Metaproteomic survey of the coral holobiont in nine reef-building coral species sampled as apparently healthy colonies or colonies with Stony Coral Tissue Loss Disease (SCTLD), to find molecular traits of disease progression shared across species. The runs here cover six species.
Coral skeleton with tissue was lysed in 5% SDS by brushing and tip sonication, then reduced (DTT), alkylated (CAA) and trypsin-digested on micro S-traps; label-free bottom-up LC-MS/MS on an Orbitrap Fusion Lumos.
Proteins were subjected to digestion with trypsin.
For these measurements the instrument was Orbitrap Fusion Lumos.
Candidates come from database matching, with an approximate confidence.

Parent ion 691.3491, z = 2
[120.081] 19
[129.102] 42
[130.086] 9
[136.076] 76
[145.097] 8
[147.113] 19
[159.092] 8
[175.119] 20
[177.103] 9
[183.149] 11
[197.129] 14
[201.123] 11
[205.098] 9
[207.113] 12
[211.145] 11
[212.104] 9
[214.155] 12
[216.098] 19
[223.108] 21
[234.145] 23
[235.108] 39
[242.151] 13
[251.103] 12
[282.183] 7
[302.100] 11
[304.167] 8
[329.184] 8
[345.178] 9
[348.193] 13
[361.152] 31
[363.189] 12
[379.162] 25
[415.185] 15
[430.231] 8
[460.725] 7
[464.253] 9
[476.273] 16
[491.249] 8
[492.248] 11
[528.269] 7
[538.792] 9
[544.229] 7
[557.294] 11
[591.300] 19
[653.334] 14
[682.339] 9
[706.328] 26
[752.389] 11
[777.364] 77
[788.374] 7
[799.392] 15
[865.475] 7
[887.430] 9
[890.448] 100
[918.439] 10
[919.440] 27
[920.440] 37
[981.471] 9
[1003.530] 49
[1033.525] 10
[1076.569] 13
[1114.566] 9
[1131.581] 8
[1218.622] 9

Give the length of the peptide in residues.
Residue count: 12.

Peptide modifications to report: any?
Yes, record deamidation on N7 and deamidation on N8.

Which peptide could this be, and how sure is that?
YSQILAN[+0.9840]N[+0.9840]LESK
Posterior probability: 0.99

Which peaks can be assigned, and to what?
y1-H2O+ 129.102
y1-NH3+ 130.086
Y immonium 136.076
y1+ 147.113
internal-QI-CO 214.155
internal-SQ 216.098
a2+ 223.108
y2+ 234.145
internal-QI 242.151
b2+ 251.103
internal-AN[+0.9840]N[+0.9840] 302.100
internal-SQI 329.184
y3-H2O+ 345.178
b3-H2O+ 361.152
y3+ 363.189
b3+ 379.162
internal-LAN[+0.9840]N[+0.9840] 415.185
a4+ 464.253
y4+ 476.273
b4+ 492.248
y10-H2O++ 557.294
y5+ 591.300
precursor-H2O++ 682.339
y6+ 706.328
y7+ 777.364
y8+ 890.448
y9+ 1003.530
y10-NH3+ 1114.566
y11+ 1218.622

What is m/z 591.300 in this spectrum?
That's y5+ at m/z 591.300, in other words the last 5 residues (NLESK), charge 1+.